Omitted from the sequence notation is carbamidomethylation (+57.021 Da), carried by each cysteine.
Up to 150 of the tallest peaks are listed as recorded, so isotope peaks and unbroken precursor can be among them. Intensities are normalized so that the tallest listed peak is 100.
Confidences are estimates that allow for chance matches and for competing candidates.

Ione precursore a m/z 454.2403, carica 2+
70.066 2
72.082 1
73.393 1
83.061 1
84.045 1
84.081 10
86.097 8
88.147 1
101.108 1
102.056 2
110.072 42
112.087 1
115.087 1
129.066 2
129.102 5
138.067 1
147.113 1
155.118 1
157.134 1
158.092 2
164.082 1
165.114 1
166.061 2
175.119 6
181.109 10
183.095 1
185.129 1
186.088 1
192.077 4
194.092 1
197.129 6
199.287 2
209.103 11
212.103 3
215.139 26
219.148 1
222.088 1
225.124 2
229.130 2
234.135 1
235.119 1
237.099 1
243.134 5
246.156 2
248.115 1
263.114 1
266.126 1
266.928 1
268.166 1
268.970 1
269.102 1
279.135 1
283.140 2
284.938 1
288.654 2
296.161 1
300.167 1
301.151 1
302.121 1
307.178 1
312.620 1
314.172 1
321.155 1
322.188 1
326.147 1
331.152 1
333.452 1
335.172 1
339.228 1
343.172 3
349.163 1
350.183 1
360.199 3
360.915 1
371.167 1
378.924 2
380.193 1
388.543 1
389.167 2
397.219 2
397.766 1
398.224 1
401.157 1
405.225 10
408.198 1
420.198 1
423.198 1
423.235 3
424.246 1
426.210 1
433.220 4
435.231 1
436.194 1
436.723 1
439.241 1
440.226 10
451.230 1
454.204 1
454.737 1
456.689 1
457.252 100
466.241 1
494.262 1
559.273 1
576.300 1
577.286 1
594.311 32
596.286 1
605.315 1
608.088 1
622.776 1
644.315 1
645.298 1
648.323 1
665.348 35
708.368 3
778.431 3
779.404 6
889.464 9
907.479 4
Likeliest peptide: EIAHPNAR
Estimated probability: 99%
Molecular formula: C38H62N14O12 | Calculated mass: 906.4672 Da | Precursor mass error: -1.2 ppm | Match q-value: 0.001 | Precursor neutral mass: 906.466 Da | Specificity: one end was not made by the enzyme | Order not fixed by the main ion series: none
Peak assignments: 457.25 y4, 110.07 immonium H, 665.35 y6, 594.31 y5, 215.14 a2, 209.10 AH internal, 440.23 y4-NH3, 181.11 AH-CO internal, 86.10 immonium L/I, 175.12 y1, 243.13 b2, 907.48 prec, 433.22 b4-H2O, 360.20 y3, 212.10 PN internal, 423.24 a4, 343.17 y3-NH3, 778.43 y7, 283.14 PNA internal, 70.07 immonium P, 102.06 a1, 229.13 y4 2+, 246.16 y2, 158.09 y1-NH3, 225.12 b2-H2O, 648.32 y6-NH3, 84.05 immonium E-H2O, 451.23 b4, 235.12 HP internal, 112.09 immonium R-NH3, 322.19 IAH internal, 439.24 y4-H2O, 296.16 b3-H2O, 577.29 y5-NH3, 185.13 IA internal, 314.17 b3, 645.30 b6-NH3, 157.13 IA-CO internal, 420.20 AHPN internal, 186.09 NA internal, 644.32 b6-H2O, 349.16 HPN internal

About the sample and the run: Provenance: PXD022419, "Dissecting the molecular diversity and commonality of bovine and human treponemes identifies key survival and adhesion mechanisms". Proteolytic enzyme: trypsin. Instrument for these spectra: Q Exactive.